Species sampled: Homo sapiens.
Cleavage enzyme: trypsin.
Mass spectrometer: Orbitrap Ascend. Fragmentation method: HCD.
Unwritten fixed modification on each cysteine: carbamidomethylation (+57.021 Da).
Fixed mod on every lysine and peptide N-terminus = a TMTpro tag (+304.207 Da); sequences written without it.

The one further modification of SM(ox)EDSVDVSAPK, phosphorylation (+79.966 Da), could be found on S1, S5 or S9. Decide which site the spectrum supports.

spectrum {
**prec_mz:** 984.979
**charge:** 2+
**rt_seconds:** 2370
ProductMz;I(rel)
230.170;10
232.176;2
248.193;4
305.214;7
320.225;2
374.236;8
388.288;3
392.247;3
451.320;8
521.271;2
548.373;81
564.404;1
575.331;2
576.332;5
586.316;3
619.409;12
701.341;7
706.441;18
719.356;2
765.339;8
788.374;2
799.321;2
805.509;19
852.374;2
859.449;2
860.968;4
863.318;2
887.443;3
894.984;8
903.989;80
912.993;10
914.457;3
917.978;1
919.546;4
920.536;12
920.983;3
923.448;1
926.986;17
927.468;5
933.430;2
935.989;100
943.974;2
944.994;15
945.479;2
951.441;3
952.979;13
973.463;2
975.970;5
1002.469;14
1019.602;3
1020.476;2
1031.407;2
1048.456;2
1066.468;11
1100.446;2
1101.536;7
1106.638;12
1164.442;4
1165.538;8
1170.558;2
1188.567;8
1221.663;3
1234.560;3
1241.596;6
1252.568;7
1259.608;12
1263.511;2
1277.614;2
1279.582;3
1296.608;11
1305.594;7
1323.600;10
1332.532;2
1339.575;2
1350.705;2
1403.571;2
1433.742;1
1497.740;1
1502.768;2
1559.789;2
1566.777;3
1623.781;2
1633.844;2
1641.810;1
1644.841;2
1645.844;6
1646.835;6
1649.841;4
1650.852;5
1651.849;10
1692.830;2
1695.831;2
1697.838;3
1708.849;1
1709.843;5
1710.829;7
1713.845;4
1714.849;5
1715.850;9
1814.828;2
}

When tested against b4 at 863.318, y8 at 1106.638 and y9 at 1221.663, the placement at S1 holds and the placement at S5 does not. Compatible with y4 at 706.441, y5 at 805.509 and y8 at 1106.638: S1. Not compatible: S9. Site: S1. Peptide: S(ph)M(ox)EDSVDVSAPK.

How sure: high
Interpreted peaks:
305.214: cleaved tag
451.320: y1
521.271: b2-H3PO4
548.373: y2
619.409: y3
706.441: y4
765.339: b4-H3PO4
799.321: b4-CH4SO
805.509: y5
852.374: b5-H3PO4
863.318: b4
920.536: y6
935.989: parent-H3PO4++
951.441: b6-H3PO4
952.979: parent-CH4SO++
975.970: parent-H2O++
1019.602: y7
1031.407: b6-H2O
1066.468: b7-H3PO4
1100.446: b7-CH4SO
1106.638: y8
1164.442: b7
1165.538: b8-H3PO4
1221.663: y9
1252.568: b9-H3PO4
1263.511: b8
1323.600: b10-H3PO4
1332.532: b9-H2O
1350.705: y10
1403.571: b10-H2O
1433.742: y11-CH4SO
1497.740: y11